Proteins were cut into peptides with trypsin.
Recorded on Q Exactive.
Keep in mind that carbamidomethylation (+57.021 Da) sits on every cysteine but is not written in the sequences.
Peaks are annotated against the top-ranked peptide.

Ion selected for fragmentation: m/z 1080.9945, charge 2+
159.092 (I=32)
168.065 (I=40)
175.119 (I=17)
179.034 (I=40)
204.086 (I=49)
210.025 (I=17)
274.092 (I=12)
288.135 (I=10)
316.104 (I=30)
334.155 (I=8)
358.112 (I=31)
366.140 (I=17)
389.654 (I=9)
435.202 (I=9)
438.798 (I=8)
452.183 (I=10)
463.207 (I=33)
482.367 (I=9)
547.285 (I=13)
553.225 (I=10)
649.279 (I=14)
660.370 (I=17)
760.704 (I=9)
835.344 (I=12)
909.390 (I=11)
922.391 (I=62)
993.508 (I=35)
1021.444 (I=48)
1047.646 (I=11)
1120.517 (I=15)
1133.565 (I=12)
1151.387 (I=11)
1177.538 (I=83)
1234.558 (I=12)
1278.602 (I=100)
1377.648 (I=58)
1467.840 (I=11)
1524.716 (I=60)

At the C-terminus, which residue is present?
Arginine (R).

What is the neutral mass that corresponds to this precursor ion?
Using (m/z − 1.00728) × 2, the mass is 2159.974 Da.

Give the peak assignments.
- 159.092: imm(W)
- 175.119: y1
- 288.135: int. TW
- 334.155: int. WF
- 435.202: int. TWF
- 463.207: y4
- 649.279: y6
- 835.344: y7
- 922.391: y8
- 1021.444: y9
- 1120.517: y10
- 1177.538: y11
- 1278.602: y12
- 1377.648: y13
- 1524.716: y14

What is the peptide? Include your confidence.
1) YGETWFVTGVVSWGEGCAR (confidence 99%)

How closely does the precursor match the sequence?
Theoretical m/z 1080.9940; mass error +0.4 ppm.

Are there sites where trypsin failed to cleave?
Missed cleavages: none.